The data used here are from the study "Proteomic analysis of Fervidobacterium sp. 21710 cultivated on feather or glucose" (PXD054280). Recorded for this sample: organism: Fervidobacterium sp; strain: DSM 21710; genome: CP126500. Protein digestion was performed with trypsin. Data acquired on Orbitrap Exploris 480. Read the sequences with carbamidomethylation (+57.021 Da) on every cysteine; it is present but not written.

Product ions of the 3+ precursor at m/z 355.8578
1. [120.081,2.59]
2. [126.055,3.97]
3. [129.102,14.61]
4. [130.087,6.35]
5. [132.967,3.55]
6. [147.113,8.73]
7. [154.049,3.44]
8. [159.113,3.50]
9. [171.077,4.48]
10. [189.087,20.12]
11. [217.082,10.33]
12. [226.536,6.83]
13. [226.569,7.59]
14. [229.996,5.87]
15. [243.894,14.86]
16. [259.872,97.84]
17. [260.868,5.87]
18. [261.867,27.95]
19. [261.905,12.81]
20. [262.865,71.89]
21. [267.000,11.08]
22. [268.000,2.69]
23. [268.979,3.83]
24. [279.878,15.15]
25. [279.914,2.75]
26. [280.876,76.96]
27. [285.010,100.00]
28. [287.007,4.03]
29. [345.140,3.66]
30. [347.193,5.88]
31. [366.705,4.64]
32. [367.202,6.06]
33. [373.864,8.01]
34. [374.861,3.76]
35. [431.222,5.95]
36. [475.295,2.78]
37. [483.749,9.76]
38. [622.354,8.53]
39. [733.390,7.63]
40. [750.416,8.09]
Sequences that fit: {"VSEQFKAEK": "90%"}
Explained intensity: 15%; Cleavages seen: 5 of 8; Order taken from the database: S2-E3, F5-K6, A7-E8
Peak annotations:
147.113  y1
347.193  y3
622.354  y5
750.416  y6
483.749  y8 2+
129.102  y1-H2O
130.087  y1-NH3
733.390  y6-NH3
366.705  y6-H2O 2+
367.202  y6-NH3 2+
431.222  y7-H2O 2+
159.113  a2
120.081  immonium F